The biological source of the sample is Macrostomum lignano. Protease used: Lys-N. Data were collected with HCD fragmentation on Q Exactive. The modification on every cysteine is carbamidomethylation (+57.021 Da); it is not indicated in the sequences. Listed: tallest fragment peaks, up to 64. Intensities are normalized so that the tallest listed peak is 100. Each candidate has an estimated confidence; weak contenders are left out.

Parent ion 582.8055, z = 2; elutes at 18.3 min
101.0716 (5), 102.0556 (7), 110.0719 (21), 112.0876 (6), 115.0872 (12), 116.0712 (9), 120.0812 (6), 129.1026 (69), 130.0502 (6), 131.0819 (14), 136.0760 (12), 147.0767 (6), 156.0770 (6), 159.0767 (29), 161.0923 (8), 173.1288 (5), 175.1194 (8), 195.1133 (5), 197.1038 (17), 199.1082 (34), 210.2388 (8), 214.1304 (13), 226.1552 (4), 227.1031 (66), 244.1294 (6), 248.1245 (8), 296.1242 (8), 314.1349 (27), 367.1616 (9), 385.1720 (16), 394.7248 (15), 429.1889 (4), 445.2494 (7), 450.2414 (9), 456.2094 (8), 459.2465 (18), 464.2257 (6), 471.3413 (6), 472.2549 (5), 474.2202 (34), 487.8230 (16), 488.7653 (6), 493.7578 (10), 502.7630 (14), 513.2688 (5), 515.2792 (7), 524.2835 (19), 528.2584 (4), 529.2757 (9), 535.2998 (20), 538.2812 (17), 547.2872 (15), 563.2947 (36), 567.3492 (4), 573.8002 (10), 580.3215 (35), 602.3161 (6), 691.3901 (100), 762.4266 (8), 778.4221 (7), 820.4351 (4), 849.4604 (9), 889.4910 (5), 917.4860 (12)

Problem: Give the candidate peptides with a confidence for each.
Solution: GRYSVKPESAA [99%]

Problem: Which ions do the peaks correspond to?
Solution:
m/z 161.0923: y(2)
m/z 248.1245: y(3)
m/z 474.2202: y(5)
m/z 602.3161: y(6)
m/z 214.1304: b(2)
m/z 464.2257: b(4)
m/z 563.2947: b(5)
m/z 691.3901: b(6)
m/z 394.7248: b(7)^2
m/z 917.4860: b(8)
m/z 459.2465: b(8)^2
m/z 502.7630: b(9)^2
m/z 538.2812: b(10)^2
m/z 456.2094: y(5)-H2O
m/z 197.1038: b(2)-NH3
m/z 450.2414: b(8)-H2O^2
m/z 493.7578: b(9)-H2O^2
m/z 529.2757: b(10)-H2O^2
m/z 535.2998: a(5)
m/z 889.4910: a(8)
m/z 573.8002: parent-H2O^2
m/z 296.1242: internal-PES-H2O
m/z 314.1349: internal-PES
m/z 385.1720: internal-PESA
m/z 102.0556: imm(E)
m/z 112.0876: imm(R-NH3)
m/z 136.0760: imm(Y)